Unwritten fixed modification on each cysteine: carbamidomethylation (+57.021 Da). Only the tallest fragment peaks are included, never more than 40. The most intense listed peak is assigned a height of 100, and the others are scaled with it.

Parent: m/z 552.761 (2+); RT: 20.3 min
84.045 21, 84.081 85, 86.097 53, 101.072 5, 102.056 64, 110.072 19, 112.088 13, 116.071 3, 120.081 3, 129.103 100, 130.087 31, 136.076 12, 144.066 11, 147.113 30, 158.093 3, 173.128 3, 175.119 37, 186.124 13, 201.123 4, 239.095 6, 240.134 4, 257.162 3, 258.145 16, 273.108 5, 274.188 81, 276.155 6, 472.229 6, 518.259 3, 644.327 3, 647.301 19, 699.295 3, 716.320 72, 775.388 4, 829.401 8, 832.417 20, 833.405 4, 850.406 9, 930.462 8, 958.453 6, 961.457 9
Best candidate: [+42.0106]-TEDLSQDVR
Match confidence: 0.85
Chemical formula: C44H73N13O20; Explained intensity: 41%; Residues whose order the peaks leave open: D3-D7
Peak assignments:
mz,ion
84.05,imm(E-18)
86.10,imm(L/I)
101.07,imm(Q)
102.06,imm(E)
112.09,imm(R-17)
116.07,a1
144.07,b1
158.09,y1-17
175.12,y1
257.16,y2-17
273.11,b2
274.19,y2
472.23,y8-18^2
832.42,y7
961.46,y8

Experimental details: Origin (species): Arabidopsis thaliana. Recorded for this sample: strain: Col-0; material: roots; treatment: naphthyl acetic acid; dose: 5 µM; time: 3 days after treatment (17 days growth); medium: 0.3x Murashige and Skoog, 1% sucrose, liquid; extract: anti-GFP co-immunoprecipitation of crosslinked microsomes. The protease here was trypsin. Instrument = Q Exactive.